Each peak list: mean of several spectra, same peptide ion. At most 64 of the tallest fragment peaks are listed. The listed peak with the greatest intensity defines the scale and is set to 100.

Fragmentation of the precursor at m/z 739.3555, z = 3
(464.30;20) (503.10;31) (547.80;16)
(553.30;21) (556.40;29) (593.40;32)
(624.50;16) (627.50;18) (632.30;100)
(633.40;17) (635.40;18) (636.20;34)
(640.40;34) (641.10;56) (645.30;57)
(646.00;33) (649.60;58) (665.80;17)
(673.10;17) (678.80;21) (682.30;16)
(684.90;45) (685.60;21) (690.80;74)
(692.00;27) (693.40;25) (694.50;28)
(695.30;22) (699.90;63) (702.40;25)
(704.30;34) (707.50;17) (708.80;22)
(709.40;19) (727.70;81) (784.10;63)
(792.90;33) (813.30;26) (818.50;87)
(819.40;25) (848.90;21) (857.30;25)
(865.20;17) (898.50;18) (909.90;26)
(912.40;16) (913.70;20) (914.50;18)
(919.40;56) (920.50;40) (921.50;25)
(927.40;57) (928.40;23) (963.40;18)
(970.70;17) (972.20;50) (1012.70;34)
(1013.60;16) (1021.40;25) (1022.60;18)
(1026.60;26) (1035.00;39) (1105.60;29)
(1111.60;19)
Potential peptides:
* FLDSHNVNPSWTWEQTVR | confident
Modified residues: none; Cleavages seen: 10 of 17; Protein's organism: Schizosaccharomyces pombe; Stretches of unproven order: L2-V7, P9-S10, Q15-T16
Fragment ions: 503.10 y4, 632.30 y5, 818.50 y6, 919.40 y7, 1105.60 y8, 645.30 y10^2, 702.40 y11^2, 1035.00 y17^2, 813.30 b7, 927.40 b8, 464.30 b8^2, 1111.60 b10, 556.40 b10^2, 649.60 b11^2, 699.90 b12^2, 792.90 b13^2, 857.30 b14^2, 972.20 b16^2, 1021.40 b17^2, 633.40 y5 isotope, 819.40 y6 isotope, 920.50 y7 isotope, 928.40 b8 isotope

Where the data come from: Source species: Schizosaccharomyces pombe. The technique used to fragment the peptides was CID. Fragments were measured at unit resolution, so match them within 0.5 m/z.